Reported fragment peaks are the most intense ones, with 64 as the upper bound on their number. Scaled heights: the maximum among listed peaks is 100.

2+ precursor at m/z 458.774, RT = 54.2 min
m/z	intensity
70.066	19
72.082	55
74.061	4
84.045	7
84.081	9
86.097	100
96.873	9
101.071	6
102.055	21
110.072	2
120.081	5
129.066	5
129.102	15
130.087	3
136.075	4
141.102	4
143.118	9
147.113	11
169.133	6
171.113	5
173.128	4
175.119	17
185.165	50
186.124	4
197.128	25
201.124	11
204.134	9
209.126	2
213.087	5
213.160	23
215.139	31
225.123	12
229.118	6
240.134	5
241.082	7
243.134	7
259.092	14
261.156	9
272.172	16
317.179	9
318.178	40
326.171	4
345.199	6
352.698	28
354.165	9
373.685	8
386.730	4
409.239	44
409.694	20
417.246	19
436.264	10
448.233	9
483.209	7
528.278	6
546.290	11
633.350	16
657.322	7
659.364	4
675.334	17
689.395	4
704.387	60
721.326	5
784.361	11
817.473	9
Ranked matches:
#1 VLAK[Carbamidomethyl]C[Carbamidomethyl]LR (fairly high)
Modified residues: carbamidomethylation on K4 and carbamidomethylation on C5
Calculated monoisotopic mass: 915.5324 Da
Explained intensity: 46%
Bonds covered: 5 of 6
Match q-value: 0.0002
Neutral mass: 915.533 Da
Matched peaks:
72.08 → V immonium
86.10 → L/I immonium
175.12 → y1
185.17 → a2
213.16 → b2
317.18 → y4(2+)
352.70 → y5(2+)
409.24 → y6(2+)
448.23 → y3
633.35 → y4
704.39 → y5
817.47 → y6

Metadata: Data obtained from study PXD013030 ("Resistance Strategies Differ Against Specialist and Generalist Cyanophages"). Recorded for this sample: organism: Synechococcus; treatment: cyanophage infection. Proteolysis: trypsin. The instrument was Q Exactive, and the fragmentation method was HCD.